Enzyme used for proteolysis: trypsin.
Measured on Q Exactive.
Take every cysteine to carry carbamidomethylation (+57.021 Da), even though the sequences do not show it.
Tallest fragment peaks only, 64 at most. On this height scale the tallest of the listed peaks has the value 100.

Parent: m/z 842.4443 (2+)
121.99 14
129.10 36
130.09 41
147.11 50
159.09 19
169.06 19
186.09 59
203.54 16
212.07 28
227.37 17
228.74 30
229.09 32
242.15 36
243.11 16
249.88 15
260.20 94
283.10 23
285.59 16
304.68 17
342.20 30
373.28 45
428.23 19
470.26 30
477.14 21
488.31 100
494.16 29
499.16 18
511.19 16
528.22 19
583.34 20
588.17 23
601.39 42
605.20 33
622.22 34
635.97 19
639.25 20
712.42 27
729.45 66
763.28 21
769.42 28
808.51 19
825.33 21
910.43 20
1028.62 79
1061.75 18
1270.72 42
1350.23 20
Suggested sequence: ANNNNQWLQIDLLK (almost certain)
Formula: C74H118N22O23 | Monoisotopic mass: 1682.8740 Da | Matched intensity: 67% | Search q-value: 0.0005 | Precursor neutral mass: 1682.874 Da | Order not shown by the fragments: A1-N2, W7-L8
Peak assignments:
y1-H2O 129.10
y1-NH3 130.09
y1 147.11
imm W 159.09
b2-NH3 169.06
b2 186.09
NN internal 229.09
LQ internal 242.15
NQ internal 243.11
y2 260.20
b3-NH3 283.10
IDL internal 342.20
y3 373.28
QWL internal 428.23
LQID internal 470.26
y4 488.31
b5-NH3 511.19
b5 528.22
y5 601.39
b6-NH3 639.25
y6-NH3 712.42
y6 729.45
b7-NH3 825.33
y8 1028.62
y10 1270.72